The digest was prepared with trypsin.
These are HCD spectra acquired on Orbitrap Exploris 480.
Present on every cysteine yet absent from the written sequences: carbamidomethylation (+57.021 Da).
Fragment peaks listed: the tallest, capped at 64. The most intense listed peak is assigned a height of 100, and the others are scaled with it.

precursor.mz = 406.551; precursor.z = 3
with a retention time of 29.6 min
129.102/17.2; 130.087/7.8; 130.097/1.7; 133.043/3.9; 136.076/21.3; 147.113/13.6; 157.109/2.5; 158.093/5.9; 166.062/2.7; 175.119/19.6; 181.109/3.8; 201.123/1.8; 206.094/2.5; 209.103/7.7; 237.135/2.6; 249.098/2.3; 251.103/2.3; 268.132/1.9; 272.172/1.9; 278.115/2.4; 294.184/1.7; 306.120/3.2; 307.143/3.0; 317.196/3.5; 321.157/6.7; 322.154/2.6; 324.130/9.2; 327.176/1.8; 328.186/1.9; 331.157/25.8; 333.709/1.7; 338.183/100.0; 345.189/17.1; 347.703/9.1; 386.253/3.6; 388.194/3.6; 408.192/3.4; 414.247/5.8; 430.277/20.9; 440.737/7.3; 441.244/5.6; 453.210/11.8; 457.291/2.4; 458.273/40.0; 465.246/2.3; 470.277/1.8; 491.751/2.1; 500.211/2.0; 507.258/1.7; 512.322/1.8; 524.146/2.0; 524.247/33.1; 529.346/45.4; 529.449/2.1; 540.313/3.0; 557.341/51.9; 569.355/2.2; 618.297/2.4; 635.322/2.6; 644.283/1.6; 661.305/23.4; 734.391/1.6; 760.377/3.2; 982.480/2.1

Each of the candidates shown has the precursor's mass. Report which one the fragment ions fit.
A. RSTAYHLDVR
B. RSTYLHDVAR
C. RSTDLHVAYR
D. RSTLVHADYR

Answer: D
b and y ion matches: 2 for A, 2 for B, 4 for C and 12 for D.

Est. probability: 0.99
Fragment ions:
mz,ion
175.119,y1
338.183,y2
453.210,y3
524.247,y4
661.305,y5
331.157,y5++
760.377,y6
345.189,b3
458.273,b4
557.341,b5
347.703,b6++
440.737,b8++
157.109,y1-H2O
158.093,y1-NH3
321.157,y2-NH3
644.283,y5-NH3
322.154,y5-H2O++
327.176,b3-H2O
441.244,b4-NH3
540.313,b5-NH3
317.196,a3
430.277,a4
529.346,a5
181.109,int. HA-CO
209.103,int. HA
237.135,int. VH
324.130,int. HAD
136.076,imm. Y